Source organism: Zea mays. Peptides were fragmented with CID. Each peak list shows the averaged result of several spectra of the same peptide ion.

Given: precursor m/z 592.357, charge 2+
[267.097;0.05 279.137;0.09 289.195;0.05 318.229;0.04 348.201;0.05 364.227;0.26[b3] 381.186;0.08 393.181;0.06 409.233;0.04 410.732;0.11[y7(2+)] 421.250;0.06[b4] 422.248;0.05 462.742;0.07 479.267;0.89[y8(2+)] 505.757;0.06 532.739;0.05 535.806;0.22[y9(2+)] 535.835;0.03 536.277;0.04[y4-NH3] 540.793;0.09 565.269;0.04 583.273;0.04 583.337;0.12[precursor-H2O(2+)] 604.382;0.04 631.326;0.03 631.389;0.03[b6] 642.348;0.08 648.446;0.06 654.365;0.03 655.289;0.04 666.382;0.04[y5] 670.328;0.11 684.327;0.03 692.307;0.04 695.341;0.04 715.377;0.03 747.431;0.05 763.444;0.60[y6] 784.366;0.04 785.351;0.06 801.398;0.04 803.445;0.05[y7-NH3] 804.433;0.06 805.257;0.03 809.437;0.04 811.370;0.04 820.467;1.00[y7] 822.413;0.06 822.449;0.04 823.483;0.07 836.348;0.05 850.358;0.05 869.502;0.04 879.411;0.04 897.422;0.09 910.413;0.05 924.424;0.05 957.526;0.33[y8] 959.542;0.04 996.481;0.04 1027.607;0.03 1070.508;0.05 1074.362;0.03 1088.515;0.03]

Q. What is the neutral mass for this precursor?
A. Result 1182.699 Da; calc: (m/z − 1.00728) × 2.

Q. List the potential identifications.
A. LLHGPLQHLR [99%]